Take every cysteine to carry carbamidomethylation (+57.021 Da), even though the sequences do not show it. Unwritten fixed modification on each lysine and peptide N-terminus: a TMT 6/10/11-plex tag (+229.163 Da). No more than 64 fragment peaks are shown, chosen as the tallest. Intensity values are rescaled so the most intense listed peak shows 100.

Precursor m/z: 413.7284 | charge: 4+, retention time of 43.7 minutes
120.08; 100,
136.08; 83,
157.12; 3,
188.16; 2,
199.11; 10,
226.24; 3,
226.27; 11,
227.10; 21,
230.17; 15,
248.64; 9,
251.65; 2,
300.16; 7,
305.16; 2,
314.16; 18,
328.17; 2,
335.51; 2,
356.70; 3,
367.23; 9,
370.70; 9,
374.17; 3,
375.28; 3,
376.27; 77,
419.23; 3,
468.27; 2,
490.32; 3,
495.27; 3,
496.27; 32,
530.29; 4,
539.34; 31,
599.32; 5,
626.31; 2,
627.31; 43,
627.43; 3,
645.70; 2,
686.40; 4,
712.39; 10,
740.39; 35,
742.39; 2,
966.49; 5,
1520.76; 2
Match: HEMLPEFYK - firm
Calculated monoisotopic mass: 1650.8845 Da | Explained intensity: 90% | Bond coverage: 8 of 8 | From protein: Cullin-associated NEDD8-dissociated protein 1 (CAND1, Q86VP6) | Observed mass: 1650.884 Da | Residues the ladder does not order: none
Peak labels:
120.08; 100 (Imm-F),
136.08; 83 (Imm-Y),
157.12; 3 (?),
188.16; 2 (?),
199.11; 10 (PE-CO internal),
226.24; 3 (?),
226.27; 11 (?),
227.10; 21 (PE internal),
230.17; 15 (whole tag),
248.64; 9 (b2++),
251.65; 2 (?),
300.16; 7 (?),
305.16; 2 (b3-H2O++),
314.16; 18 (b3++),
328.17; 2 (?),
335.51; 2 (?),
356.70; 3 (?),
367.23; 9 (b1),
370.70; 9 (b4++),
374.17; 3 (EML internal),
375.28; 3 (?),
376.27; 77 (y1),
419.23; 3 (b5++),
468.27; 2 (a2),
490.32; 3 (?),
495.27; 3 (?),
496.27; 32 (b2),
530.29; 4 (?),
539.34; 31 (y2),
599.32; 5 (a3),
626.31; 2 (?),
627.31; 43 (b3),
627.43; 3 (?),
645.70; 2 (?),
686.40; 4 (y3),
712.39; 10 (a4),
740.39; 35 (b4),
742.39; 2 (?),
966.49; 5 (b6),
1520.76; 2 (?)

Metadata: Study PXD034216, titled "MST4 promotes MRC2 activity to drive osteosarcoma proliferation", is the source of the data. Derived from Homo sapiens. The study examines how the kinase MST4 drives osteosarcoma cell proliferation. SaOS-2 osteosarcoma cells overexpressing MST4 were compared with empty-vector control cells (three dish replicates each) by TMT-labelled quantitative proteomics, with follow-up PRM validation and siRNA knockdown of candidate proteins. The sample: strain: SaOS-2; material: osteosarcoma cells; tmt mix: MST4 overexpression and empty vector control, three replicates each. Digestion was done with trypsin. Spectra from Orbitrap Fusion, fragmentation method HCD.